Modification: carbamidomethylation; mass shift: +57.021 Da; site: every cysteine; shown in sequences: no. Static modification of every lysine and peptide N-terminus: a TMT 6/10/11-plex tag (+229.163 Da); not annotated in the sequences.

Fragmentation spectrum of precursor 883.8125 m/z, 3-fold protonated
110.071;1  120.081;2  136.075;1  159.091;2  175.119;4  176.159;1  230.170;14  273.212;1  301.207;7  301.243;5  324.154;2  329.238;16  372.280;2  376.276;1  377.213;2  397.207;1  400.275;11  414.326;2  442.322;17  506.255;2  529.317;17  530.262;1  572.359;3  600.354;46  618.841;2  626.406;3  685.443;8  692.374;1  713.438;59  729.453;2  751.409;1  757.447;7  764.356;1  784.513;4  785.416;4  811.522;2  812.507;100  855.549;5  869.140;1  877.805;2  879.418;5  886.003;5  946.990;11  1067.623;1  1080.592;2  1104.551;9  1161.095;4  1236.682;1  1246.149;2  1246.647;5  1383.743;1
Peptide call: VLPSMPPEWFKPFEETTR
Reliability: very high
Precursor error: +3.0 ppm
Share of listed intensity explained: 31%
Backbone bonds with an ion: 11 of 17
Source protein: 2-oxoacid:acceptor oxidoreductase subunit alpha (DQK91_11445, A0A6P1ZJ53)
Residues: 202-219
Taxon: Oceanidesulfovibrio marinus
Measured neutral mass: 2648.416 Da
Order not shown by the fragments: P3-S4, P6-E8, P12-E14
Ions assigned: 120.08 [Imm-F], 159.09 [Imm-W], 175.12 [y1], 230.17 [whole tag], 301.24 [a1], 324.15 [internal PPE], 329.24 [b1], 377.21 [y3], 414.33 [a2], 442.32 [b2], 506.26 [y4], 618.84 [y8^2], 626.41 [b4], 692.37 [y9^2], 729.45 [a5], 757.45 [b5], 764.36 [y6-H2O], 785.42 [y10^2], 877.81 [p-H2O^3], 879.42 [y7], 886.00 [b11^2], 946.99 [y13^2], 1080.59 [b8], 1104.55 [y16^2], 1161.10 [y17^2], 1236.68 [y8], 1383.74 [y9]

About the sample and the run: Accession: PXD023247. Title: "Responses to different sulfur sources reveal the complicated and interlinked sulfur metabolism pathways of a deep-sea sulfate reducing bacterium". Derived from Oceanidesulfovibrio marinus. Conditions of this sample: run type: fraction series; strain: CS1; material: cells. enzyme=trypsin. These are HCD spectra acquired on Q Exactive Plus.